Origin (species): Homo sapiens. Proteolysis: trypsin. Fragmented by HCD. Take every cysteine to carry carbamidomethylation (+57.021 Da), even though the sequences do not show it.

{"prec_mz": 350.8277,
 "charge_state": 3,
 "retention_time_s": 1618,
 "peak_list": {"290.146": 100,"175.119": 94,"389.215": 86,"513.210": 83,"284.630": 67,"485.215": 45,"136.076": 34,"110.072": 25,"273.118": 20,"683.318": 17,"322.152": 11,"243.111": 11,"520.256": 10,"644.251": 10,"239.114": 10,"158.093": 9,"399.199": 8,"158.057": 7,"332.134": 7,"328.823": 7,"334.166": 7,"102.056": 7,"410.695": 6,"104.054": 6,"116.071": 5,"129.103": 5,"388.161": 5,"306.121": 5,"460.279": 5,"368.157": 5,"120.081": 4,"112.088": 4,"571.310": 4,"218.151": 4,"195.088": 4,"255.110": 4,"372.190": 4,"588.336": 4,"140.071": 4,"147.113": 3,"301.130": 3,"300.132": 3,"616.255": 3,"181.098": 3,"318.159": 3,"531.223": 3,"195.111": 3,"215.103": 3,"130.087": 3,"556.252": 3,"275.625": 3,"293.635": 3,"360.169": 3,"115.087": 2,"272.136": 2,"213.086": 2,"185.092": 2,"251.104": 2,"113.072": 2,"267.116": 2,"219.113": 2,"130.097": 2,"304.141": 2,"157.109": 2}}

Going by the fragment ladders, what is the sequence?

Precursor (3+) at m/z 350.8277: neutral mass 1049.461 Da.

y ions in order from the C-terminus, measured from water plus a proton (19.018):
y1 175.119: +156.101 = R
y2 290.146: +115.027 = D
y3 389.215: +99.069 = V
y4 520.256: +131.041 = M
y5 683.318: +163.062 = Y
The last y ion falls 367.15 short of MH+, which corresponds to a gap, left open

Reading from the N-terminal end, the b series starts at a proton (1.007):
b? 368.157: +367.150 = a gap, left open
b? 531.223: +163.066 = Y

The steps fix [gap 367.150]YMVDR, where a mass stands for residues that they leave open.

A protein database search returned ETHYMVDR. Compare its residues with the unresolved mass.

ETH accounts for the 367.150 gap (calc. 367.149).
Whole peptide: calculated 1049.460 Da, measured 1049.461.

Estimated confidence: 99%
Peaks accounted for:
  175.119 y1
  290.146 y2
  389.215 y3
  195.111 y3(2+)
  520.256 y4
  683.318 y5
  410.695 y6(2+)
  368.157 b3
  531.223 b4
  157.109 y1-18
  158.093 y1-17
  272.136 y2-18
  273.118 y2-17
  372.190 y3-17
  213.086 b2-18
  513.210 b4-18
  644.251 b5-18
  102.056 a1
  215.103 internal-VD
  239.114 internal-TH
  301.130 internal-HY
  104.054 M immonium
  110.072 H immonium
  112.088 R-17 immonium
  136.076 Y immonium